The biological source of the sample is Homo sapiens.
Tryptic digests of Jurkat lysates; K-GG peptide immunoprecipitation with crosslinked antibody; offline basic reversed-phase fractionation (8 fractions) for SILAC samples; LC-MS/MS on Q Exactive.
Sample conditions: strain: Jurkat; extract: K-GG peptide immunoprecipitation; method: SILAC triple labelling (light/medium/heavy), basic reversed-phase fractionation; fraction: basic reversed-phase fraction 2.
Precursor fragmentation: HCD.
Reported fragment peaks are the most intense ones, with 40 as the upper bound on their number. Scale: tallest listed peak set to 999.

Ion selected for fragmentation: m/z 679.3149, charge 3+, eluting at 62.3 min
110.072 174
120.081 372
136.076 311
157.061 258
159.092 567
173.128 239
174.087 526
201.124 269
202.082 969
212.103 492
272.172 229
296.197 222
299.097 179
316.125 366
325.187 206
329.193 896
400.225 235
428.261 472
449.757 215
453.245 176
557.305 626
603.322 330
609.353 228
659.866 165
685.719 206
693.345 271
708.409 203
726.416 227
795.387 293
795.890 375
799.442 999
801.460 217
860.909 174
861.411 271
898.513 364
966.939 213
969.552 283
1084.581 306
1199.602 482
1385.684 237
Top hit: NSNMGFWDDAVKEVGPRN 99%
Molecular formula: C87H130N26O29S; Precursor mass error: +0.5 ppm; Precursor neutral mass: 2034.923 Da; Order taken from the database: N1-S2, G5-F6, K12-N18
Peak identities: y7+ = 799.44 | y7++ = 400.23 | y8+ = 898.51 | y8++ = 449.76 | y9+ = 969.55 | y10+ = 1084.58 | y11+ = 1199.60 | y12+ = 1385.68 | y12++ = 693.35 | y14++ = 795.39 | y15++ = 860.91 | b2+ = 202.08 | b3+ = 316.13 | b3-NH3+ = 299.10 | a2+ = 174.09 | Imm-F = 120.08 | Imm-W = 159.09 | y14++ iso1 = 795.89 | y15++ iso1 = 861.41